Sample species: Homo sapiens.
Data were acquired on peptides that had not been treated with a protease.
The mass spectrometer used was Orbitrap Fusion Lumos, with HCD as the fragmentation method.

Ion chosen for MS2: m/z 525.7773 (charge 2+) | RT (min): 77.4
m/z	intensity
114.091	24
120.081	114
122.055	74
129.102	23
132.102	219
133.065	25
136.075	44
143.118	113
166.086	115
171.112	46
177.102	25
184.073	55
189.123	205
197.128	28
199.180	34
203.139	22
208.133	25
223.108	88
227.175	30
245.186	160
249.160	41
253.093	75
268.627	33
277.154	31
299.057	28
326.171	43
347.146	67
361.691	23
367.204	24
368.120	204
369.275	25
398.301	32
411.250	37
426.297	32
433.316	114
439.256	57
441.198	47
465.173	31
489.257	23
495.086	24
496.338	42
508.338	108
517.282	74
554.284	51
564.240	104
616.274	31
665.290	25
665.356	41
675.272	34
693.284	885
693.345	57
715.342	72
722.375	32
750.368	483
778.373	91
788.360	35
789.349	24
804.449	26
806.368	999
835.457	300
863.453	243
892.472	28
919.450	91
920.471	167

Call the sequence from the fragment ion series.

A neutral mass of 1049.540 Da follows from the precursor at m/z 525.7773 with charge 2+.

b series, read from the N-terminus, beginning at a proton (1.007):
b2 253.093: +252.086 = maybe D + H; order not shown
b3 368.120: +115.027 = D
b4 465.173: +97.053 = P
b5 564.240: +99.067 = V
b6 693.284: +129.044 = E
b7 806.368: +113.084 = L/I
b8 919.450: +113.082 = L/I
From: last b ion; to: whole peptide (MH+ - H2O); difference: 113.09 = L/I

What the steps support is <252.086>DPVELLL; they leave the rest open. Read L as L or I.

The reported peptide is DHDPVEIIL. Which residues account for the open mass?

DH weighs 252.086, for the gap of 252.086.
Its calculated mass is 1049.539 Da, and the precursor gives 1049.540.

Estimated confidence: confident
Peaks accounted for:
114.091: y1-H2O
132.102: y1
197.128: internal PV
227.175: y2-H2O
245.186: y2
253.093: b2
326.171: internal PVE
347.146: b6^2
368.120: b3
439.256: internal PVEI
441.198: internal DPVE
465.173: b4
564.240: b5
665.290: a6
675.272: b6-H2O
693.284: b6
778.373: a7
788.360: b7-H2O
806.368: b7
919.450: b8